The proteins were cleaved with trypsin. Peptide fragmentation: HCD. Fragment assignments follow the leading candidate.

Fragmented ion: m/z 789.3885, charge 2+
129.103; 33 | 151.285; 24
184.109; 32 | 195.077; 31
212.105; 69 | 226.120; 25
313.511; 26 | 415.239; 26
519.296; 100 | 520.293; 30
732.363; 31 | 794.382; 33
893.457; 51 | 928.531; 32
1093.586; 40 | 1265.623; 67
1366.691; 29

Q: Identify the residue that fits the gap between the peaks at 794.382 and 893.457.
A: That is a gap of 99.075, so it matches valine (V) (residue mass 99.068).

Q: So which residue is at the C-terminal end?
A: Lysine (K)

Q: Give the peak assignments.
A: y4 at 519.296, y6 +M[Oxidation]Q at 794.382, y7 +V at 893.457, y9 +TV at 1093.586, y11 +GN[Deamidated] at 1265.623, y12 +T at 1366.691, y13++ +P at 732.363, b2 +NP at 212.105, y1-H2O at 129.103, y8-CH4SO at 928.531, b2-NH3 at 195.077, a2 at 184.109, QP internal at 226.120

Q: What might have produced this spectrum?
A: NPTGN[Deamidated]TVVM[Oxidation]QPQFK [0.98]